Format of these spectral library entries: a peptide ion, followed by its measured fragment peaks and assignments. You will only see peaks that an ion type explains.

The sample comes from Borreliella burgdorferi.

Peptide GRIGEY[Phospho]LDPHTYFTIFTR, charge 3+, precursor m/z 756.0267
110.071 | 10% <imm H>; 120.081 | 11% <imm F>; 136.076 | 3% <imm Y>; 175.119 | 6% <y(1)>; 187.072 | 3% <int. GE>;
201.124 | 2% <int. LD-CO>; 207.124 | 10% <int. PH-CO>; 229.119 | 3% <int. LD>; 235.119 | 66% <int. PH>; 239.114 | 6% <int. HT>;
259.141 | 2% <y(2)-NH3>; 336.168 | 7% <int. PHT>; 350.147 | 2% <int. DPH>; 406.209 | 2% <y(3)-NH3>; 463.231 | 3% <int. LDPH>;
536.320 | 4% <y(4)>; 584.303 | 24% <y(9)-H2O²⁺>; 593.308 | 22% <y(9)²⁺>; 632.829 | 30% <y(10)-H2O²⁺>; 637.369 | 9% <y(5)>;
641.835 | 41% <y(10)²⁺>; 746.881 | 2% <y(12)-H2O²⁺>; 784.437 | 19% <y(6)>; 947.500 | 50% <y(7)>; 1030.537 | 26% <y(8)-H2O>;
1048.548 | 100% <y(8)>; 1167.597 | 2% <y(9)-H2O>; 1168.598 | 2% <y(9)-H2O 13C>; 1185.606 | 15% <y(9)>; 1282.658 | 6% <y(10)>
Certainty: 0.99

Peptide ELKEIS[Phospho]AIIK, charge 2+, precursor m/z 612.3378
86.096 | 100% <imm L/I>; 102.055 | 15% <a(1)>; 129.102 | 82% <y(1)-H2O>; 130.086 | 10% <y(1)-NH3>; 147.113 | 20% <y(1)>;
215.139 | 17% <a(2)>; 243.134 | 10% <b(2)>; 500.272 | 7% <b(4)>; 682.389 | 26% <b(6)-H3PO4>; 853.449 | 7% <y(7)>
Certainty: 0.99